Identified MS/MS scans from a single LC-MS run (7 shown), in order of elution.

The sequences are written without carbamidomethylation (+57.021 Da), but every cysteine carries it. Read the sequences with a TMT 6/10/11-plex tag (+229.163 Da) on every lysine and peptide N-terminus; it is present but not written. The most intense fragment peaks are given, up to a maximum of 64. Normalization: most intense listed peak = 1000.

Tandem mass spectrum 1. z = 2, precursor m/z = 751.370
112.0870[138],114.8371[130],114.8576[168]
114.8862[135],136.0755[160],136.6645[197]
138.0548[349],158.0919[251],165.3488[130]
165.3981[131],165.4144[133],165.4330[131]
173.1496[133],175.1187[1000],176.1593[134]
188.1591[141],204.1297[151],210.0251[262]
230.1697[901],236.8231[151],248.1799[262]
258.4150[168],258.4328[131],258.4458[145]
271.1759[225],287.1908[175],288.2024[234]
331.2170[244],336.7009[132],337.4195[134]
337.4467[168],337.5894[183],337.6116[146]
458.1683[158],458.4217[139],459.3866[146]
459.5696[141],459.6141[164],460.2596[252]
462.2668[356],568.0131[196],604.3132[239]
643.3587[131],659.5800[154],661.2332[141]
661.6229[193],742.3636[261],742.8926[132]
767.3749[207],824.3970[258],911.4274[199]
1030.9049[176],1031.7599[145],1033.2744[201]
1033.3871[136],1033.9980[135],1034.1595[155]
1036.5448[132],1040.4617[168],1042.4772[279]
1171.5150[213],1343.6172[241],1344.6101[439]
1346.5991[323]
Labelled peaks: y1 (175.1187), cleaved tag (230.1697), y4 (462.2668), y10 (1042.4772), p-H2O²⁺ (742.3636), b6 (824.3970), b2 (460.2596), y1-NH3 (158.0919), b1 (331.2170), b4 (604.3132), y2 (288.2024), y2-NH3 (271.1759), y11 (1171.5150), b5 (767.3749), b7 (911.4274), b8 (1040.4617), imm Y (136.0755), imm R-NH3 (112.0870)
Top candidate: TESGYGSESSLR
Match confidence: 0.99
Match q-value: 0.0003; Protein: Ceramide transfer protein (Cert1, Q9EQG9); Location: 117-128

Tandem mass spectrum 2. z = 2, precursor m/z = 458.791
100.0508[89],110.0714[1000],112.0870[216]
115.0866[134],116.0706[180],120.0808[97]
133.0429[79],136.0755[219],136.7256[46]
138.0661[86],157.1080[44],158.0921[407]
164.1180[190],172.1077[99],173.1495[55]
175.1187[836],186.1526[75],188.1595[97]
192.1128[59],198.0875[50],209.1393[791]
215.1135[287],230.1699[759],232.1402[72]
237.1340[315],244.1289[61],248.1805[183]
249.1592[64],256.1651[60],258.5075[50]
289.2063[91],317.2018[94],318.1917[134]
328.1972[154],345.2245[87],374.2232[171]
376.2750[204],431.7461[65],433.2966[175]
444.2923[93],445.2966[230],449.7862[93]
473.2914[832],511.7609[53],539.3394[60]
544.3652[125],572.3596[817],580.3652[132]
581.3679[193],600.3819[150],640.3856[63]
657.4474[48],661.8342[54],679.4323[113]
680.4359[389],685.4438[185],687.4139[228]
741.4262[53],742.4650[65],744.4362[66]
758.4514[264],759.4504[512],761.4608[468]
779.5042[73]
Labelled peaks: y1 (175.1187), b3 (473.2914), b4 (572.3596), cleaved tag (230.1699), y1-NH3 (158.0921), y2-NH3 (215.1135), a3 (445.2966), imm R-NH3 (112.0870), b5 (685.4438), b2 (374.2232), y3-NH3 (328.1972), y6 (600.3819), a4 (544.3652), b1 (317.2018), y4 (444.2923), p-H2O²⁺ (449.7862), a1 (289.2063), y3 (345.2245), y2 (232.1402), b6 (742.4650), int(GVV) (256.1651), a5 (657.4474), y1-H2O (157.1080)
Top candidate: SGVVLGR
Match confidence: 0.99
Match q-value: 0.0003; Protein: Epimerase family protein SDR39U1 (Sdr39u1, Q5M8N4); Location: 157-163

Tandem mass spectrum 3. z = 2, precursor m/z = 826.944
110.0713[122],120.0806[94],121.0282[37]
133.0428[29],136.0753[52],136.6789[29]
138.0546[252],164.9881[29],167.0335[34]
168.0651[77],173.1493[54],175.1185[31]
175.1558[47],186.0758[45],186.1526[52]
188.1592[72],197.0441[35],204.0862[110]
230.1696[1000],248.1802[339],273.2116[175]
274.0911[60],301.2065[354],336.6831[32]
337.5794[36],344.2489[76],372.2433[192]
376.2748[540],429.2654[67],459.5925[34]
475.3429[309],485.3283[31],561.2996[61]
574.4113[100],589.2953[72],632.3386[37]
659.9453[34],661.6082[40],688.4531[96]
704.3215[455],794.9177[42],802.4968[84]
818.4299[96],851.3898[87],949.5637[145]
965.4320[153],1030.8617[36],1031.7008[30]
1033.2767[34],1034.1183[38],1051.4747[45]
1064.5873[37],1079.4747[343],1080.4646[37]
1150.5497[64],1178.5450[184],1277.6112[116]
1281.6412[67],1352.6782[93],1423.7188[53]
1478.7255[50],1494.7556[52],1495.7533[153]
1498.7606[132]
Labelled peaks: cleaved tag (230.1696), y1 (376.2748), b5 (704.3215), b1 (301.2065), b8 (1079.4747), y2 (475.3429), b2 (372.2433), b9 (1178.5450), a1 (273.2116), b7 (965.4320), y6 (949.5637), b10 (1277.6112), y3 (574.4113), y4 (688.4531), p-NH3²⁺ (818.4299), imm F (120.0806), y10 (1352.6782), b6 (851.3898), y5 (802.4968), a2 (344.2489), b4 (589.2953), b3 (429.2654), y9 (1281.6412), a9 (1150.5497), a4 (561.2996), a8 (1051.4747), y7 (1064.5873), imm C(cam) (133.0428)
Top candidate: AAGCDFNNVVK
Match confidence: 0.99
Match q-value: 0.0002; Protein: 2-iminobutanoate/2-iminopropanoate deaminase (Rida, P52760); Location: 68-78

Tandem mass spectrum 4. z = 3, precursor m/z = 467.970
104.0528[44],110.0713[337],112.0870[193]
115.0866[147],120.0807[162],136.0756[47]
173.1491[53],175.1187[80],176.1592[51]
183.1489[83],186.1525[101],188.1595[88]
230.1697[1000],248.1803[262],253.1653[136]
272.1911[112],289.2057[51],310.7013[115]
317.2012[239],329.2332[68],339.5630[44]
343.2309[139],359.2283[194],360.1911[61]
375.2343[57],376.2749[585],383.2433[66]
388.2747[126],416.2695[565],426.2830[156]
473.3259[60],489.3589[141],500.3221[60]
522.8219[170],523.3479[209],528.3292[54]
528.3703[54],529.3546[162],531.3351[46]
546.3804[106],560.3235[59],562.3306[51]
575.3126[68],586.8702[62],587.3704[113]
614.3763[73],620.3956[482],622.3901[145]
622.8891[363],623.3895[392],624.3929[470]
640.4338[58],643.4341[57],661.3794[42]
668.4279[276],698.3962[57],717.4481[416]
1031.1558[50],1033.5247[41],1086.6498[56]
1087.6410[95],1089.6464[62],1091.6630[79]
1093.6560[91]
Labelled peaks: cleaved tag (230.1697), y1 (376.2749), b2 (416.2695), y3 (620.3956), y4 (717.4481), b4-NH3 (668.4279), b1 (317.2012), y2 (523.3479), y4²⁺ (359.2283), imm R-NH3 (112.0870), b3 (529.3546), imm F (120.0807), b4²⁺ (343.2309), a2 (388.2747), y3²⁺ (310.7013), b5-NH3²⁺ (383.2433), a1 (289.2057)
Top candidate: SVIRPPFK
Match confidence: 0.99
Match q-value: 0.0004; Protein: Dynactin subunit 5 (Dctn5, Q9QZB9); Location: 67-74

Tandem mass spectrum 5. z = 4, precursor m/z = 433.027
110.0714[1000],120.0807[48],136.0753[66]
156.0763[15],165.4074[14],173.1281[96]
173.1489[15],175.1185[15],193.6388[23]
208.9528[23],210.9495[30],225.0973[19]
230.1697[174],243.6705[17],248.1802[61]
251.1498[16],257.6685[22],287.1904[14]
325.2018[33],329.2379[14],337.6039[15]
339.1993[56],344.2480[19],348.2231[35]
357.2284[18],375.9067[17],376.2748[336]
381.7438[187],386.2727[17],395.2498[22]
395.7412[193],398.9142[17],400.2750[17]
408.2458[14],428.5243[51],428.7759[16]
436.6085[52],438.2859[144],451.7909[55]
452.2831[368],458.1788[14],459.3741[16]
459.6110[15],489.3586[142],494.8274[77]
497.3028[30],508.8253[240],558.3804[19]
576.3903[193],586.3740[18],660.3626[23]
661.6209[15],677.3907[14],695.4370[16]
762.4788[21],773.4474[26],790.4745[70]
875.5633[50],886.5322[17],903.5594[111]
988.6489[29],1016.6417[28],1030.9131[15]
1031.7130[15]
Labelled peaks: imm H (110.0714), b5²⁺ (452.2831), y1 (376.2748), b6²⁺ (508.8253), b4²⁺ (395.7412), y3 (576.3903), cleaved tag (230.1697), y2 (489.3586), b5 (903.5594), b4 (790.4745), imm Y (136.0753), b3²⁺ (339.1993), p-H2O⁴⁺ (428.5243), a5 (875.5633), y4-H2O²⁺ (348.2231), b2-NH3 (497.3028), a6 (988.6489), b6 (1016.6417), b4-NH3 (773.4474), b3-NH3 (660.3626), b1²⁺ (193.6388), b2²⁺ (257.6685), a4 (762.4788), y3-H2O (558.3804), int(HS) (225.0973), y4²⁺ (357.2284), b1 (386.2727), b5-NH3 (886.5322), p-H2O⁴⁺ iso1 (428.7759), int(LH) (251.1498), y4-H2O (695.4370), b3 (677.3907)
Top candidate: RQYLLLHSLK
Match confidence: 0.99
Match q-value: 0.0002; Protein: Cullin-associated NEDD8-dissociated protein 1 (Cand1, Q6ZQ38); Location: 905-914

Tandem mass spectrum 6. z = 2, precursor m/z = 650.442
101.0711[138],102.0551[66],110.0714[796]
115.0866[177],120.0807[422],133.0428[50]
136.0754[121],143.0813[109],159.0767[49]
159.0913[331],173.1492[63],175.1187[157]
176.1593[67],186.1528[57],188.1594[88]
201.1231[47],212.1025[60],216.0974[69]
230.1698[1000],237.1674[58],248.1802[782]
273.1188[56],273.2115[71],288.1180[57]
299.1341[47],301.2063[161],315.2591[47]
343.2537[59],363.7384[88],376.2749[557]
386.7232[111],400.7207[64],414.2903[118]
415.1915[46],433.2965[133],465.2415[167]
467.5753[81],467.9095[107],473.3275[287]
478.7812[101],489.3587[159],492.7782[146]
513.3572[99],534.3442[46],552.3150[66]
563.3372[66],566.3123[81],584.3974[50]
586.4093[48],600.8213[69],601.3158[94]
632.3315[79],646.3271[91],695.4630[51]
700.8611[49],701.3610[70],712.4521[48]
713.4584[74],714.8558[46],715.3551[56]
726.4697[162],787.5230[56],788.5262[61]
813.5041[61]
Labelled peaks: cleaved tag (230.1698), y1 (376.2749), b1 (301.2063), y2 (489.3587), imm Q (101.0711), b2 (414.2903), b3 (513.3572), a1 (273.2115), y5 (787.5230), b4 (584.3974), b5 (712.4521)
Top candidate: ALVAQVIK
Match confidence: 0.90
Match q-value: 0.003; Protein: Bridge-like lipid transfer protein family member 2 (Bltp2, Q5SYL3); Location: 2171-2178

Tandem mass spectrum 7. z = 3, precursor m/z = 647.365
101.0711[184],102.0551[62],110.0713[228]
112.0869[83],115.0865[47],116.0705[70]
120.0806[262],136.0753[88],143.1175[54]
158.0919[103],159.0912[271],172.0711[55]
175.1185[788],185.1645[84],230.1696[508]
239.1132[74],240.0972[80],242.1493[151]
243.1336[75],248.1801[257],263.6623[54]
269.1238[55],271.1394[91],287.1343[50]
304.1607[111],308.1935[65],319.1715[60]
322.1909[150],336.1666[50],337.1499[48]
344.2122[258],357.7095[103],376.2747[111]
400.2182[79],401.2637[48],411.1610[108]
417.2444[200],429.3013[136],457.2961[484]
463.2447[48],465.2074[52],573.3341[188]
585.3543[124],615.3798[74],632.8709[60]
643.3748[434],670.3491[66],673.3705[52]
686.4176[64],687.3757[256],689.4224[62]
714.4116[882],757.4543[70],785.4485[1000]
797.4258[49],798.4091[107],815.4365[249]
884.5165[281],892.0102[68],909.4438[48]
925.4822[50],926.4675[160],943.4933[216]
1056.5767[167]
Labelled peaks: b5 (785.4485), b4 (714.4116), y1 (175.1185), cleaved tag (230.1696), b2 (457.2961), b3 (643.3748), b6 (884.5165), imm W (159.0912), b1 (344.2122), y6 (687.3757), y7 (815.4365), y8 (943.4933), y3 (417.2444), y5 (573.3341), imm Q (101.0711), y9 (1056.5767), y8-NH3 (926.4675), int(LQ) (242.1493), a2 (429.3013), y2 (304.1607), y7-NH3 (798.4091), y1-NH3 (158.0919), int(NGV) (271.1394), imm R-NH3 (112.0869), y3-NH3 (400.2182), int(LE) (243.1336), a3 (615.3798), a5 (757.4543), y6-NH3 (670.3491), a4 (686.4176), imm E (102.0551), int(NG) (172.0711), y8-H2O (925.4822), y2-NH3 (287.1343), y7-H2O (797.4258), y8-H2O²⁺ (463.2447)
Top candidate: NLWAAVLQQNGVLER
Match confidence: 0.99
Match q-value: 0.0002; Protein: Peroxisomal acyl-coenzyme A oxidase 3 (Acox3, Q9EPL9); Location: 665-679

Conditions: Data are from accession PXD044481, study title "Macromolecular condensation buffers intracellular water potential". The biological source of the sample is Mus musculus. The sample was digested using trypsin. Spectra from Q Exactive, fragmentation method HCD.